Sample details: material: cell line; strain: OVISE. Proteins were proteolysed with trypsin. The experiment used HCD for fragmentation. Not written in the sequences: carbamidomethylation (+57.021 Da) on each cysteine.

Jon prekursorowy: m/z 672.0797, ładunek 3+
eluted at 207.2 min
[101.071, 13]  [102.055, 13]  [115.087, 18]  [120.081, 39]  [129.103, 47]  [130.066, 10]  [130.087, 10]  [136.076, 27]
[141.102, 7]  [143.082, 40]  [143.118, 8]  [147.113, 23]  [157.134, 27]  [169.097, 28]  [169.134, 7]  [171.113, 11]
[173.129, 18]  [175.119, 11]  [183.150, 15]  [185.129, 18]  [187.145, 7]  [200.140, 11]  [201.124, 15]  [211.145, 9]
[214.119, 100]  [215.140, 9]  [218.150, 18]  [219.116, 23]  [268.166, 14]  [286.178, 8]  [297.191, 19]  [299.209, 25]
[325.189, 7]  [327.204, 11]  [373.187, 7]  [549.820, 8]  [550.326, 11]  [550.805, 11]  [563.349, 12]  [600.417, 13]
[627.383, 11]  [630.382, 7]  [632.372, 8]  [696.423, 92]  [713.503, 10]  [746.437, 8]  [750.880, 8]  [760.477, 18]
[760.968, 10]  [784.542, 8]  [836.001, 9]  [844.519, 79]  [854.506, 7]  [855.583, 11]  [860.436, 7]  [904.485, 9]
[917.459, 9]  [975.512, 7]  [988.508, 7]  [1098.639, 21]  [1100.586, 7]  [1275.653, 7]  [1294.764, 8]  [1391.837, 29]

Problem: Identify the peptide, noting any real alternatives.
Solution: AAALPAKPPNLDAALALLRK [high]

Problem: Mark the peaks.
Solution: {"a2": 115.087, "y1-H2O": 129.103, "y1-NH3": 130.087, "PA-CO internal": 141.102, "b2": 143.082, "y1": 147.113, "AL-CO internal": 157.134, "PA internal": 169.097, "LP-CO internal": 183.150, "AL internal": 185.129, "y3-NH3++": 200.140, "LP internal": 211.145, "b3": 214.119, "PAK internal": 297.191, "a4": 299.209, "PNL internal": 325.189, "b4": 327.204, "y5": 600.417, "y13++": 696.423, "y6": 713.503, "y14++": 760.477, "y7": 784.542, "y16-NH3++": 836.001, "y16++": 844.519, "y8": 855.583, "y13": 1391.837}